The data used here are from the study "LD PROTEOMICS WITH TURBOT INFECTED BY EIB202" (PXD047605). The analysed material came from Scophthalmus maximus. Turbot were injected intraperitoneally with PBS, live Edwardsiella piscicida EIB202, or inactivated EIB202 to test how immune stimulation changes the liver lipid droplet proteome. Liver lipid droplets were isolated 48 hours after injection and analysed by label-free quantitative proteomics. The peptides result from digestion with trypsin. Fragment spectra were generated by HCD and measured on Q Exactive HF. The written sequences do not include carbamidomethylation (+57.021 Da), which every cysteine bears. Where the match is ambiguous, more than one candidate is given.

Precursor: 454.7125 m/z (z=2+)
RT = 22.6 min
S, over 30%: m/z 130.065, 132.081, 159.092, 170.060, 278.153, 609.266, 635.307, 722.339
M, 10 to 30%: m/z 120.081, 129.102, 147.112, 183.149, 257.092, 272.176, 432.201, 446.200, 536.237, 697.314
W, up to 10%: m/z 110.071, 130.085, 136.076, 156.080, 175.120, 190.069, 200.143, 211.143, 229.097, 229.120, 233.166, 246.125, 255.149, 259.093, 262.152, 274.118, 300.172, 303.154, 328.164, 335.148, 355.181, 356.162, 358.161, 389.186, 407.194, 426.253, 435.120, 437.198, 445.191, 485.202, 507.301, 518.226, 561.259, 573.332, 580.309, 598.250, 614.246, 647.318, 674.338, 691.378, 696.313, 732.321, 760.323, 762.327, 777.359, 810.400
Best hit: WSVEEMK
Match probability: 0.99
Precursor error: -0.6 ppm | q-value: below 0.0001
Identified fragments:
ion	m/z
Imm-W	159.092
y6	722.339
y5	635.307
y2	278.153
prec-NH3++	446.200
y1-H2O	129.102
y1	147.112
y4	536.237
y1-NH3	130.085
y3-H2O	389.186
y3	407.194
internal VEE	358.161
internal SVEE	445.191
internal EE	259.093
b2	274.118
y4-H2O	518.226
a2	246.125
internal VE	229.120